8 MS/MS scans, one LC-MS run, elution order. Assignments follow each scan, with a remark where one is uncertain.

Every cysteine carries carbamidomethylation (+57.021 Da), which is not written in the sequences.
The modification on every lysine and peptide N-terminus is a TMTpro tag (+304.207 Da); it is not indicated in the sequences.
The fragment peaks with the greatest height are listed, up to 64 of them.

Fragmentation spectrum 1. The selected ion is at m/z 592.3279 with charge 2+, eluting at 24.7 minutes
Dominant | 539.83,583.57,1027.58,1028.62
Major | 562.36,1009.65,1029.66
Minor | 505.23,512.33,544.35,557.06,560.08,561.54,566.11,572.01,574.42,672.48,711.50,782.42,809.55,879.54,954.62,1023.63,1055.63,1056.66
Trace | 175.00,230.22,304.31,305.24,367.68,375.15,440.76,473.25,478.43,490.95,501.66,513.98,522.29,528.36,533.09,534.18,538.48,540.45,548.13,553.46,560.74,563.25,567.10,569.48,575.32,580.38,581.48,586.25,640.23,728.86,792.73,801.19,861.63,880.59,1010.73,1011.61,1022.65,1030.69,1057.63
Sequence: PAAQHAER (near certain)
PTMs: only the fixed ones | Chemical formula: C44[13C]7H83N15[15N]2O15 | Calculated monoisotopic mass: 1182.6430 Da | Error: -1.5 ppm | Backbone bonds with an ion: 7 of 7 | Organism: Streptomyces venezuelae
Matched peaks: 304.31 (y2), 512.33 (y4), 711.50 (y6), 782.42 (y7), 544.35 (b3), 672.48 (b4), 809.55 (b5), 880.59 (b6), 1009.65 (b7), 583.57 (prec-H2O 2+), 1010.73 (b7 iso1)

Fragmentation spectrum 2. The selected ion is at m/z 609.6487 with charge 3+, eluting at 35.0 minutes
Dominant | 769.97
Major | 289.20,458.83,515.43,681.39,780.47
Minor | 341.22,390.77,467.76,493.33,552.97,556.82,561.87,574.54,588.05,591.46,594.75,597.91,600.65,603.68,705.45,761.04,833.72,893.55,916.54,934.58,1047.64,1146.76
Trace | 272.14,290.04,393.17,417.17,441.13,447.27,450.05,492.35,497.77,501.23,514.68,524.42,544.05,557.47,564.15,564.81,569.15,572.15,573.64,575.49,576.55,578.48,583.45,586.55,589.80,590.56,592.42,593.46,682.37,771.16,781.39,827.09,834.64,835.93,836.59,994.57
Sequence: STPDQTIVHTGD[-18.0106]NR (toss-up); alternatively STPDQTIVHT[-18.0106]GDNR (toss-up)
The peaks do not settle the modification site.
Matched peaks for the first candidate: 289.20 (y2), 681.39 (y6), 341.22 (y6 2+), 780.47 (y7), 390.77 (y7 2+), 893.55 (y8), 447.27 (y8 2+), 994.57 (y9), 497.77 (y9 2+), 561.87 (y10 2+), 493.33 (b2), 590.56 (b3), 705.45 (b4), 934.58 (b6), 467.76 (b6 2+), 1047.64 (b7), 524.42 (b7 2+), 1146.76 (b8), 769.97 (b12 2+), 827.09 (b13 2+), 552.97 (y10-H2O 2+), 916.54 (b6-H2O), 515.43 (b7-H2O 2+), 761.04 (b12-H2O 2+), 682.37 (y6 iso1), 781.39 (y7 iso1)

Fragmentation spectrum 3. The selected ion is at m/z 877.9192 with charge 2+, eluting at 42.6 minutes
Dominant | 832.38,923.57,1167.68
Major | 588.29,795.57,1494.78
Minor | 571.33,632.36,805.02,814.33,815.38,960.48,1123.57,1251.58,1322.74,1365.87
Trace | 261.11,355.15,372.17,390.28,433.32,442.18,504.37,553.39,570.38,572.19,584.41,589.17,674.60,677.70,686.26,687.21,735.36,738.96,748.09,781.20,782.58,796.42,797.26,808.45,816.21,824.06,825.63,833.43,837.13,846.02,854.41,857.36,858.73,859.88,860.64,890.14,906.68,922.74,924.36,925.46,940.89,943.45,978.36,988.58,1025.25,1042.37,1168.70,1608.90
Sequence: QAQYQPM[+15.9949]PTENQ (near certain)
PTMs: oxidation on M7 | Chemical formula: C68[13C]7H116N18[15N]2O26S | Calculated monoisotopic mass: 1753.8266 Da | Error: -1.6 ppm | Backbone bonds with an ion: 8 of 11 | Organism: Streptomyces venezuelae
Matched peaks: 261.11 (y2), 588.29 (y5), 832.38 (y7), 960.48 (y8), 1123.57 (y9), 1251.58 (y10), 1322.74 (y11), 433.32 (b1), 504.37 (b2), 632.36 (b3), 795.57 (b4), 923.57 (b5), 1167.68 (b7), 1365.87 (b9), 1494.78 (b10), 570.38 (y5-H2O), 571.33 (y5-NH3), 814.33 (y7-H2O), 815.38 (y7-NH3), 943.45 (y8-NH3), 572.19 (y5-NH3 iso1), 589.17 (y5 iso1), 796.42 (b4 iso1), 816.21 (y7-NH3 iso1), 833.43 (y7 iso1), 1168.70 (b7 iso1)

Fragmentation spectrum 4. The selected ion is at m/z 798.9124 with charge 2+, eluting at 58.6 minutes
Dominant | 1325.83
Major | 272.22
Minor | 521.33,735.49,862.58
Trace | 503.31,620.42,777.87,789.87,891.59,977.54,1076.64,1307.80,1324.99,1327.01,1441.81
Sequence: TDVDGVFTADPR (very likely)
PTMs: only the fixed ones | Chemical formula: C63[13C]7H110N16[15N]2O24 | Calculated monoisotopic mass: 1595.8116 Da | Error: -0.8 ppm | Backbone bonds with an ion: 5 of 11
Matched peaks: 272.22 (y2), 862.58 (y8), 977.54 (y9), 1076.64 (y10), 521.33 (b2), 620.42 (b3), 735.49 (b4), 891.59 (b6), 1325.83 (b10), 503.31 (b2-H2O), 1307.80 (b10-H2O), 1327.01 (b10 iso1)

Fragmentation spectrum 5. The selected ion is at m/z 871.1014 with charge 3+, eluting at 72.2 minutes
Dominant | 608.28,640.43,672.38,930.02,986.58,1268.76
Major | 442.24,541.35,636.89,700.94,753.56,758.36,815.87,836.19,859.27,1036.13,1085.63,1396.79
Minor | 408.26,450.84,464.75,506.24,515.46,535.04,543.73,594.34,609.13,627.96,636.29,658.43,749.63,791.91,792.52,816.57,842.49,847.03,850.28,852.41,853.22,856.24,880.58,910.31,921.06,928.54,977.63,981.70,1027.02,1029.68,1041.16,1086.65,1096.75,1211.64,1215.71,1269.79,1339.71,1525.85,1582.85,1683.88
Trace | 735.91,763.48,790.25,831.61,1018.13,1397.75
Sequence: HSGDNLTGEGAGDDEVIVVD[-18.0106]LGR (very likely)
PTMs: dehydration on D20 | Chemical formula: C103[13C]7H176N30[15N]2O41 | Calculated monoisotopic mass: 2610.2846 Da | Error: -0.9 ppm | Backbone bonds with an ion: 14 of 22
Matched peaks: 541.35 (y5), 640.43 (y6), 753.56 (y7), 852.41 (y8), 981.70 (y9), 1096.75 (y10), 1211.64 (y11), 1268.76 (y12), 1339.71 (y13), 1396.79 (y14), 1525.85 (y15), 763.48 (y15 2+), 1582.85 (y16), 791.91 (y16 2+), 1683.88 (y17), 842.49 (y17 2+), 408.26 (b5 2+), 928.54 (b6), 464.75 (b6 2+), 1029.68 (b7), 515.46 (b7 2+), 543.73 (b8 2+), 1215.71 (b9), 608.28 (b9 2+), 636.89 (b10 2+), 672.38 (b11 2+), 700.94 (b12 2+), 758.36 (b13 2+), 815.87 (b14 2+), 880.58 (b15 2+), 930.02 (b16 2+), 986.58 (b17 2+), 1036.13 (b18 2+), 749.63 (b13-H2O 2+), 921.06 (b16-H2O 2+), 977.63 (b17-H2O 2+), 1027.02 (b18-H2O 2+), 442.24 (y4 or b1), 1085.63 (y22 2+ or b19 2+), 1269.79 (y12 iso1), 1397.75 (y14 iso1)

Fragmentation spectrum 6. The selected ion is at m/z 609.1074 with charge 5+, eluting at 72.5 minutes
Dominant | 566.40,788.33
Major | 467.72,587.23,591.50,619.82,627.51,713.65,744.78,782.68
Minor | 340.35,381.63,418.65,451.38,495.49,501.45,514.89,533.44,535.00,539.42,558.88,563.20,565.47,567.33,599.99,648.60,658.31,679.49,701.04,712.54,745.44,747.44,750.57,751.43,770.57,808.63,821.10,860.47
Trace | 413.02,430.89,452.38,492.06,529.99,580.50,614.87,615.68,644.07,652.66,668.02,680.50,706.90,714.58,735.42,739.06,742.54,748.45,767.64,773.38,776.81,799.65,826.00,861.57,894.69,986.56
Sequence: GHNEGDNPQFTNPQMYNLIDK via the M+1 peak (near certain)
PTMs: only the fixed ones | Chemical formula: C120[13C]14H204N32[15N]4O42S | Calculated monoisotopic mass: 3039.5006 Da | Backbone bonds with an ion: 9 of 20 | Organism: Streptomyces venezuelae
Matched peaks: 451.38 (y1), 566.40 (y2), 679.49 (y3), 340.35 (y3 2+), 713.65 (y9 2+), 770.57 (y10 2+), 821.10 (y11 2+), 894.69 (y12 2+), 514.89 (b7 2+), 627.51 (b9 2+), 701.04 (b10 2+), 808.63 (b12 2+), 986.56 (b15 2+), 452.38 (y1 iso1), 567.33 (y2 iso1), 680.50 (y3 iso1)

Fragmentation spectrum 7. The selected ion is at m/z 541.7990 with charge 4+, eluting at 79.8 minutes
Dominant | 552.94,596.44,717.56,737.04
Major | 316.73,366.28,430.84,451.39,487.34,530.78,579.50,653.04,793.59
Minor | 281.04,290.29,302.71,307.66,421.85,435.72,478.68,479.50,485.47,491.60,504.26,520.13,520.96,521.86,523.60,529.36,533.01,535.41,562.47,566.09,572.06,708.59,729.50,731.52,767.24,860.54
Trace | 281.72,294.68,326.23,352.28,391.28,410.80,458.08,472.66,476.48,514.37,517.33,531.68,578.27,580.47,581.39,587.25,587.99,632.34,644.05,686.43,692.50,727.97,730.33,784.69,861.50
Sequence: ETPVELSFDQIQK and a sodium ion in place of a proton (+21.982 Da), position not fixed by the fragments (very likely)
Organism: Streptomyces venezuelae
Matched peaks: 451.39 (y1), 579.50 (y2), 290.29 (y2 2+), 692.50 (y3), 552.94 (y6 2+), 596.44 (y7 2+), 653.04 (y8 2+), 717.56 (y9 2+), 535.41 (b2), 316.73 (b3 2+), 731.52 (b4), 366.28 (b4 2+), 860.54 (b5), 430.84 (b5 2+), 487.34 (b6 2+), 530.78 (b7 2+), 737.04 (b10 2+), 793.59 (b11 2+), 562.47 (y2-NH3), 708.59 (y9-H2O 2+), 517.33 (b2-H2O), 580.47 (y2 iso1), 861.50 (b5 iso1)

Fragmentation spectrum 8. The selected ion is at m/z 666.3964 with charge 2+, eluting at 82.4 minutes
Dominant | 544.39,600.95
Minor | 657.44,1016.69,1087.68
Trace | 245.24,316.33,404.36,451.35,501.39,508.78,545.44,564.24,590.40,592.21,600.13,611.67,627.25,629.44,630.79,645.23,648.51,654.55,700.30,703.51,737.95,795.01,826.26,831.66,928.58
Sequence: VGELQGQALL (very likely)
PTMs: only the fixed ones | Chemical formula: C53[13C]7H103N13[15N]2O18 | Calculated monoisotopic mass: 1330.7781 Da | Error: +0.1 ppm | Backbone bonds with an ion: 6 of 9
Matched peaks: 245.24 (y2), 316.33 (y3), 501.39 (y5), 629.44 (y6), 928.58 (y9), 404.36 (b1), 590.40 (b3), 703.51 (b4), 831.66 (b5), 1016.69 (b7), 1087.68 (b8), 657.44 (prec-H2O 2+)

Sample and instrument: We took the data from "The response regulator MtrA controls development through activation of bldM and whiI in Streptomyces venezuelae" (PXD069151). In terms of species, the sample is from Streptomyces venezuelae. Enzyme used for proteolysis: trypsin. Instrument: Orbitrap Eclipse; fragmentation: CID. Fragment m/z values are accurate only to about 0.5.